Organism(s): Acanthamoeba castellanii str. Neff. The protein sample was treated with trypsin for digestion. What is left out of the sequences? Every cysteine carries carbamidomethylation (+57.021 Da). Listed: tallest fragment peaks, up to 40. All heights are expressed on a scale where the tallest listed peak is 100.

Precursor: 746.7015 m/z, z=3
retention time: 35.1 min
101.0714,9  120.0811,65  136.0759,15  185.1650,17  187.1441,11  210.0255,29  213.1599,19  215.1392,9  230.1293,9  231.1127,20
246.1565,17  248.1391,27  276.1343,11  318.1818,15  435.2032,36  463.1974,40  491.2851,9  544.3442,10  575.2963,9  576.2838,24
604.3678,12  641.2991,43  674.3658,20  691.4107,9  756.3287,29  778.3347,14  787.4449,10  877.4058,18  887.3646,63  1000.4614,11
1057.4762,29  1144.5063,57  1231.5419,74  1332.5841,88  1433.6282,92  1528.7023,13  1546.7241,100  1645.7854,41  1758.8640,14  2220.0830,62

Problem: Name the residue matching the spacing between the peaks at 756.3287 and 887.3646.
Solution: They sit 131.0359 apart, and that matches methionine (M) (residue mass 131.0405).

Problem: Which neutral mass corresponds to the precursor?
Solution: The expression (m/z − 1.00728) × 3 evaluates to 2237.083 Da.

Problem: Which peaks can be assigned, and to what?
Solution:
a1 101.0714
immonium F 120.0811
internal IV-CO 185.1650
internal LT-CO 187.1441
internal IV 213.1599
internal LT 215.1392
y2 246.1565
a2 248.1391
b2 276.1343
internal GFI 318.1818
b4-NH3 463.1974
b5-H2O 575.2963
b5-NH3 576.2838
y5 641.2991
b6-H2O 674.3658
y6 756.3287
b7-H2O 787.4449
y7 887.3646
y8 1000.4614
y9 1057.4762
y10 1144.5063
y11 1231.5419
y12 1332.5841
y13 1433.6282
y14-H2O 1528.7023
y14 1546.7241
y15 1645.7854
y16 1758.8640

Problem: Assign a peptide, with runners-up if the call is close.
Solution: QFGFIVLTTSSGIMDHEEAR
Estimated confidence: 99%

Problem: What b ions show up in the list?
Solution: b2.

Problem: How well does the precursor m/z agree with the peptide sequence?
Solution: The calculated m/z comes out at 746.7002, for an error of +1.8 ppm.